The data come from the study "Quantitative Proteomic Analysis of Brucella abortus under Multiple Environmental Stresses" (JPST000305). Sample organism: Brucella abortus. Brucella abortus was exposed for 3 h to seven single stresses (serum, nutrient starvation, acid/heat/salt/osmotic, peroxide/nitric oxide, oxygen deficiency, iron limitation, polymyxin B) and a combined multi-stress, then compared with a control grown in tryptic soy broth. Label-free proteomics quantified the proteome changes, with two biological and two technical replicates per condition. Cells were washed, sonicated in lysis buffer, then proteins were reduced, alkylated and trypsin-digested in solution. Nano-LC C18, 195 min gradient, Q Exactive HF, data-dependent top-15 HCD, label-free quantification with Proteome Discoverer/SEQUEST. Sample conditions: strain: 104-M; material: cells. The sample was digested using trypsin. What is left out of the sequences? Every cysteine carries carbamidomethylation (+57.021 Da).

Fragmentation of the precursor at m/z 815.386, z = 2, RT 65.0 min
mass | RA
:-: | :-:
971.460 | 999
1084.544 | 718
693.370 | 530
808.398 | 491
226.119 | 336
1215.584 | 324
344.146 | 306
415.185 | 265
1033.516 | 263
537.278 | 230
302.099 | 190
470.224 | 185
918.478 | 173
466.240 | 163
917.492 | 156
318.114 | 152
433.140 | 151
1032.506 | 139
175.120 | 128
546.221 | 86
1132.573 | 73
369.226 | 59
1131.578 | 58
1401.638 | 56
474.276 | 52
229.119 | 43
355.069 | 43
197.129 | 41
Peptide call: LDDAMLYDGVASFGR
Match confidence: 0.99
Modified residues: none
Molecular formula: C71H108N18O24S
Monoisotopic mass: 1628.7505 Da
Matched intensity: 75%
Bond coverage: 10 of 14
Protein: Riboflavin biosynthesis protein (ribF, Q579P4)
Organism: Brucella abortus
Neutral mass: 1628.757 Da
Residues the ladder does not order: L1-D2, G9-V10, S12-G14
Assigned peaks:
175.120 → y(1)
229.119 → b(2)
302.099 → DDA internal
318.114 → DAM internal
344.146 → b(3)
415.185 → b(4)
433.140 → DDAM internal
466.240 → y(4)
537.278 → y(5)
546.221 → b(5)
693.370 → y(7)
808.398 → y(8)
971.460 → y(9)
1084.544 → y(10)
1215.584 → y(11)
1401.638 → y(13)